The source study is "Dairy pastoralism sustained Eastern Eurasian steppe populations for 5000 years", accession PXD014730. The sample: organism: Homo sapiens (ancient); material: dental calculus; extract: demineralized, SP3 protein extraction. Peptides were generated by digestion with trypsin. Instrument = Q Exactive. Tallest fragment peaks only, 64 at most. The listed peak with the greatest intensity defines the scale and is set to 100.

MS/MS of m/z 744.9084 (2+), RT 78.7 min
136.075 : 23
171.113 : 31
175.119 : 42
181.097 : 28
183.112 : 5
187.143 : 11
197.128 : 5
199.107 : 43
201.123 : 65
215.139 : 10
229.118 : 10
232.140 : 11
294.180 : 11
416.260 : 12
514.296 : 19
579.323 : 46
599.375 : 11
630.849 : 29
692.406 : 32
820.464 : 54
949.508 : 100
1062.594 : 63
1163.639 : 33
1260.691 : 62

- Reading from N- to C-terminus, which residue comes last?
  R = arginine.

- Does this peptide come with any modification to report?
  No.

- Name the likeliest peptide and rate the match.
  #1 EVPTIEQLYALGR 0.99

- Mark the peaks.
  136.075 → immonium Y
171.113 → internal-LG
175.119 → y1+
181.097 → internal-PT-H2O
187.143 → internal-TI-CO
197.128 → internal-VP
199.107 → internal-PT
201.123 → a2+
215.139 → internal-TI
229.118 → b2+
232.140 → y2+
416.260 → y4+
579.323 → y5+
630.849 → y11++
692.406 → y6+
820.464 → y7+
949.508 → y8+
1062.594 → y9+
1163.639 → y10+
1260.691 → y11+